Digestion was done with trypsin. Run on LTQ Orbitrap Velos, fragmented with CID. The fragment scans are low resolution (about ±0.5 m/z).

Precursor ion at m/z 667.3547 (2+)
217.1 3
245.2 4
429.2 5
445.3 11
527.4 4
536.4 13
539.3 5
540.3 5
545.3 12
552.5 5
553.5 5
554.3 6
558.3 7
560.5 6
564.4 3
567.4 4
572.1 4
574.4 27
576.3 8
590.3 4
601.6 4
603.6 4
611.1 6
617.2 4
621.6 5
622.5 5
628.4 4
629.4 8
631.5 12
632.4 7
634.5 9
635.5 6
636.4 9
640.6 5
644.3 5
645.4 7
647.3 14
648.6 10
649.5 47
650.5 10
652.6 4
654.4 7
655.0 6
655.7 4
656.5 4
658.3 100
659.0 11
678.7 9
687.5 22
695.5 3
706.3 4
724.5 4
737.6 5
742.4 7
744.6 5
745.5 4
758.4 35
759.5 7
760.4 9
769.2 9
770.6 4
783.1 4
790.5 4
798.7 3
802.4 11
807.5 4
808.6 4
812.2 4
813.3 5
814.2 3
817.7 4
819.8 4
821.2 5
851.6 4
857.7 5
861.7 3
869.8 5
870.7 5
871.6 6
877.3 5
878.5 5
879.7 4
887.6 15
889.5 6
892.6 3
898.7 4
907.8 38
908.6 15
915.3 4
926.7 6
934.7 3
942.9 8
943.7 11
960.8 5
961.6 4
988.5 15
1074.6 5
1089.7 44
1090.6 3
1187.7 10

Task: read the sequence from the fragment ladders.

The precursor's neutral mass is 1332.695 Da, given m/z 667.3547 and charge 2+.

y series, read from the C-terminus, starting from water plus a proton (19.018):
y ion 445.3: +426.3 = unidentified residues
y ion 574.4: +129.1 = E
y ion 687.5: +113.1 = L/I
y ion 758.4: +70.9 = A
y ion 887.6: +129.2 = E
y ion 988.5: +100.9 = T
y ion 1089.7: +101.2 = T
What is left from the last y ion to MH+: 244.0 = a gap that could be D + E, or F + P, or L/I + M, or M(+15.99) + P

b series read N-terminus first; origin at a proton (1.007):
b2 245.2: +244.2 = a gap that could be D + E, or F + P, or L/I + M, or M(+15.99) + P
b ion 576.3: +331.1 = unidentified residues
b ion 647.3: +71.0 = A
b ion 760.4: +113.1 = L/I
b ion 889.5: +129.1 = E
b ion 1074.6: +185.1 = a gap that could be A + N, or G + K/Q
b ion 1187.7: +113.1 = L/I
Spacing between the final b ion and MH+ minus water: 128.0 = K/Q

These singly charged ions give only part of the sequence: (244.2 Da)TTEALE(185.1 Da)L(K/Q). L = Leu or Ile.

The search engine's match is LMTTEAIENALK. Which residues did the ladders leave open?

LM weighs 244.125, for the gap of 244.2.
NA weighs 185.080, for the gap of 185.1.
The peptide's calculated mass is 1332.696 Da.

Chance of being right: 0.99
Interpreted peaks:
| m/z | ion |
|---|---|
| 445.3 | y4 |
| 574.4 | y5 |
| 687.5 | y6 |
| 758.4 | y7 |
| 887.6 | y8 |
| 988.5 | y9 |
| 1089.7 | y10 |
| 545.3 | y10++ |
| 245.2 | b2 |
| 576.3 | b5 |
| 647.3 | b6 |
| 760.4 | b7 |
| 889.5 | b8 |
| 1074.6 | b10 |
| 1187.7 | b11 |
| 536.4 | y10-H2O++ |
| 429.2 | b4-H2O |
| 558.3 | b5-H2O |
| 629.4 | b6-H2O |
| 742.4 | b7-H2O |
| 871.6 | b8-H2O |
| 658.3 | p-H2O++ |
| 759.5 | y7 iso1 |
| 1090.6 | y10 iso1 |